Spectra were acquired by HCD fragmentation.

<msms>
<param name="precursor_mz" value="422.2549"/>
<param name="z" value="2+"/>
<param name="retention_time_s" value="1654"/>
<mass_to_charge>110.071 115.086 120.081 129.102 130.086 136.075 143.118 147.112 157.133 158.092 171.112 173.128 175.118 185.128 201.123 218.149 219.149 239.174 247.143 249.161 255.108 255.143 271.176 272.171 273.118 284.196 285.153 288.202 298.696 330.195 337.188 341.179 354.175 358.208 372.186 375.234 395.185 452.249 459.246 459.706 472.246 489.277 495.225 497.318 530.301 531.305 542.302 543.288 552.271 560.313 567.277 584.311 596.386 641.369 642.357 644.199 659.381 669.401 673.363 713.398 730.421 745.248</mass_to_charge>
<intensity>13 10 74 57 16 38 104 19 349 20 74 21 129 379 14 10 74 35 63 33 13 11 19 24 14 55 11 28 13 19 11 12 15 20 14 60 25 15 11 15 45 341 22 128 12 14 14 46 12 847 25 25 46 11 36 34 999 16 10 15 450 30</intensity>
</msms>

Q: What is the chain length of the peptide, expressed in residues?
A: The peptide is 8 residues long.

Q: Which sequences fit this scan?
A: LAVANSIR
Confidence: very strong, 99%

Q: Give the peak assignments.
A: {"y6": 659.381, "y5": 560.313, "y7": 730.421, "b2": 185.128, "a2": 157.133, "y4": 489.277, "y1": 175.118, "AV-CO internal": 143.118, "AV internal": 171.112, "y3": 375.234, "b3": 284.196, "y5-NH3": 543.288, "y4-NH3": 472.246, "y6-NH3": 642.357, "y2": 288.202, "SI-CO internal": 173.128, "y1-NH3": 158.092, "y3-NH3": 358.208, "y6²⁺": 330.195, "y2-NH3": 271.176, "y7-NH3": 713.398, "b5-NH3": 452.249, "SI internal": 201.123, "VANS internal": 372.186, "ANS internal": 273.118, "y5-H2O": 542.302, "ANS-H2O internal": 255.108, "y6-H2O": 641.369, "VAN internal": 285.153}

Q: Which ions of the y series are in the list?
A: y1, y2, y3, y4, y5, y6 and y7.